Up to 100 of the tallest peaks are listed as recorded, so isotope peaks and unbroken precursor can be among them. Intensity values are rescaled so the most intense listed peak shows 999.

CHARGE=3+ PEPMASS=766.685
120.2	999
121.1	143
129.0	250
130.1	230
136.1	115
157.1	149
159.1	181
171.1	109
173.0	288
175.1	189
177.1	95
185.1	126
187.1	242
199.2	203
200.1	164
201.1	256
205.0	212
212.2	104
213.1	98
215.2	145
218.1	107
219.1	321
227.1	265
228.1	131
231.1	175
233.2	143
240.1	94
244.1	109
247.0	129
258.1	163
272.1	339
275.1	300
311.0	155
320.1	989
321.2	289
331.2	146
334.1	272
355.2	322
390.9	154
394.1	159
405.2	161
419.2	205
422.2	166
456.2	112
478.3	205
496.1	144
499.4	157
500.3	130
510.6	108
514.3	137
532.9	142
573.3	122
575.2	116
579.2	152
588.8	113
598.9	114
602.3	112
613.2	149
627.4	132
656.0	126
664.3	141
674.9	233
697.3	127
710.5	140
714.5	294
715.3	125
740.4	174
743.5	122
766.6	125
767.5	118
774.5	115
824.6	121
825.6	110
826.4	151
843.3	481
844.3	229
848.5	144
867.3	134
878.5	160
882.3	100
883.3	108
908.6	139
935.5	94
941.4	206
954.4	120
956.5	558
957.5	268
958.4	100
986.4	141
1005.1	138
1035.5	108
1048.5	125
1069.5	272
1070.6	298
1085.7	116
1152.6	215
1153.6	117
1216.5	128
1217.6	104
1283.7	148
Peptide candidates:
1. DGFVFGEAGAMM[Oxidation]IIETEEHAK	0.80
2. DGFVFGEAGAM[Oxidation]MIIETEEHAK	0.20
Same sequence; the site is what is uncertain.
Protein match: 3-oxoacyl-(Acyl-carrier-protein) synthase 1 KasA (kasA, I7FPP0)
Fragment annotation under the best match: 218.1 y2 | 355.2 y3 | 613.2 y5 | 843.3 y7 | 956.5 y8 | 1069.5 y9 | 1216.5 y10 | 173.0 b2 | 320.1 b3 | 419.2 b4 | 129.0 y1-H2O | 201.1 y2-NH3 | 697.3 y6-NH3 | 826.4 y7-NH3 | 120.2 Imm-F | 844.3 y7 iso1 | 957.5 y8 iso1 | 1217.6 y10 iso1

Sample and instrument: The sample was obtained from Mycolicibacterium smegmatis. The sample: material: whole cells; medium: Middlebrook 7H9; time: mid-exponential phase (OD600 0.8); genotype: nagA deletion mutant. Proteolysis was carried out with trypsin. Which instrument? Orbitrap Fusion. Fragment tolerance: 0.5 m/z.